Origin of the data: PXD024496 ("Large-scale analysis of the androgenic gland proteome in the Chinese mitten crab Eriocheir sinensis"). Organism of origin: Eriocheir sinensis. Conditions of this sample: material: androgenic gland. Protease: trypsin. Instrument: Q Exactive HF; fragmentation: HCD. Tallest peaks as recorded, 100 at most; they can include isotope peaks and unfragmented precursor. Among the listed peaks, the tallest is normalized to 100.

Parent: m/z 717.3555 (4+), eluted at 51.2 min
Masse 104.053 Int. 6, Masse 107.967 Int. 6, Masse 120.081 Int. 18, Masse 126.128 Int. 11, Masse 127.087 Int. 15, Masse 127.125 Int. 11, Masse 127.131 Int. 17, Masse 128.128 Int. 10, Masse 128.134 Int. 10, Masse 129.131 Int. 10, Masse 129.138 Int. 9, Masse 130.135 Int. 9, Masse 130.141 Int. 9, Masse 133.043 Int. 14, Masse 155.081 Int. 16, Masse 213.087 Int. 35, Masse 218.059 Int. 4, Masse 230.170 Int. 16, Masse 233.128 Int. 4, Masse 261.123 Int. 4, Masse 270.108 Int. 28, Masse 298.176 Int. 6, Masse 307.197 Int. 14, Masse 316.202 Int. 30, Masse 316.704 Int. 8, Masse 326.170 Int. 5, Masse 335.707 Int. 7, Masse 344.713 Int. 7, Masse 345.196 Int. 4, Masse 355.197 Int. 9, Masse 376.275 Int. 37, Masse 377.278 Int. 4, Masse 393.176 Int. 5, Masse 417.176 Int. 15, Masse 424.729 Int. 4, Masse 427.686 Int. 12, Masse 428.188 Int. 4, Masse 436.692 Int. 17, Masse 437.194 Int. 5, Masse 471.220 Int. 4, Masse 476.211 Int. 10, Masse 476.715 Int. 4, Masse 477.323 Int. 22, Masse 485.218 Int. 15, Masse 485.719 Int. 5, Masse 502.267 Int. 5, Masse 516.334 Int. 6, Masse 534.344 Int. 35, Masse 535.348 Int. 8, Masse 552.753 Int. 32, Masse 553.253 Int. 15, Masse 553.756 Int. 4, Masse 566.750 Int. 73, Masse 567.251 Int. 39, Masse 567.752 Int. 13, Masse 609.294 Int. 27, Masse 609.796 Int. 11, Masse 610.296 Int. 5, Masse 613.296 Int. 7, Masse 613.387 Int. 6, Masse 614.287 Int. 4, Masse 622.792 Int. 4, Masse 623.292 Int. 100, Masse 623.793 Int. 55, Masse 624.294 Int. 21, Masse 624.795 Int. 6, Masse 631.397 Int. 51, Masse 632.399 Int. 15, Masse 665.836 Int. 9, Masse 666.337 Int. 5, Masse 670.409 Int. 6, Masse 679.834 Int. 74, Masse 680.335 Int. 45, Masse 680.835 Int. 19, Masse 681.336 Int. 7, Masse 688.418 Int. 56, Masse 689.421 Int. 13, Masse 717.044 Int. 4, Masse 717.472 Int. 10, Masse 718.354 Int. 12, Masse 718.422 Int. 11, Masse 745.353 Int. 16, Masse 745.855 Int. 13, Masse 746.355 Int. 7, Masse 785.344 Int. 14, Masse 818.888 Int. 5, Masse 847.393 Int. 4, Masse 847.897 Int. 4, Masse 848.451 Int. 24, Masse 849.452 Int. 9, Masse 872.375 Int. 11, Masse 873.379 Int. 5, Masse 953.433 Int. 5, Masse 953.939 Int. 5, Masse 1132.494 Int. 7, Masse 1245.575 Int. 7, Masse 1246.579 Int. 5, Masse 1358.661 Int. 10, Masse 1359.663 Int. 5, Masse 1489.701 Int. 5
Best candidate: [TMT6plex]-DMHGDSPYLLMFGPDIC[Carbamidomethyl]GPGTK[TMT6plex]
ID confidence: high, 99%
Modified residues: a TMT 6/10/11-plex tag on the N-terminus, carbamidomethylation on C17 and a TMT 6/10/11-plex tag on K22
Monoisotopic mass: 2865.3905 Da
Error: +0.8 ppm
Backbone bonds with an ion: 18 of 21
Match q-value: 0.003
Neutral mass: 2865.393 Da
Order not fixed by the main ion series: M2-H3, G4-D5, P14-D15
Peaks accounted for: Imm-M (104.053), Imm-F (120.081), reporter (126.128), GP-CO internal (127.087), reporter (127.125), reporter (127.131), reporter (128.128), reporter (128.134), reporter (129.131), reporter (129.138), reporter (130.135), reporter (130.141), Imm-C(cam) (133.043), GP internal (155.081), PD internal (213.087), C[Carbamidomethyl]G internal (218.059), cleaved tag (230.170), PY-CO internal (233.128), PY internal (261.123), GPD internal (270.108), y4-H2O++ (307.197), y4++ (316.202), y4++ isotope (316.704), PDI internal (326.170), y5-H2O++ (335.707), y5++ (344.713), b1+ (345.196), y1+ (376.275), y1+ isotope (377.278), b5++ (393.176), FGPD internal (417.176), y6++ (424.729), b6-H2O++ (427.686), b6-H2O++ isotope (428.188), b6++ (436.692), b6++ isotope (437.194), b7-H2O++ (476.211), b7-H2O++ isotope (476.715), y2+ (477.323), b7++ (485.218), b7++ isotope (485.719), y3-H2O+ (516.334), y3+ (534.344), y3+ isotope (535.348), b8++ (566.750), b8++ isotope (567.251), b8++ 2nd isotope (567.752), b3+ (613.296), y4-H2O+ (613.387), b9-H2O++ (614.287), b9++ (623.292), b9++ isotope (623.793), b9++ 2nd isotope (624.294), b9++ 3rd isotope (624.795), y4+ (631.397), y4+ isotope (632.399), y5-H2O+ (670.409), b10++ (679.834), b10++ isotope (680.335), b10++ 2nd isotope (680.835), b10++ 3rd isotope (681.336), y5+ (688.418), y5+ isotope (689.421), b11++ (745.353), b11++ isotope (745.855), b11++ 2nd isotope (746.355), b5+ (785.344), b12++ (818.888), b13++ (847.393), b13++ isotope (847.897), y6+ (848.451), y6+ isotope (849.452), b6+ (872.375), b6+ isotope (873.379), b15++ (953.433), b15++ isotope (953.939), b8+ (1132.494), b9+ (1245.575), b9+ isotope (1246.579), b10+ (1358.661), b10+ isotope (1359.663), b11+ (1489.701)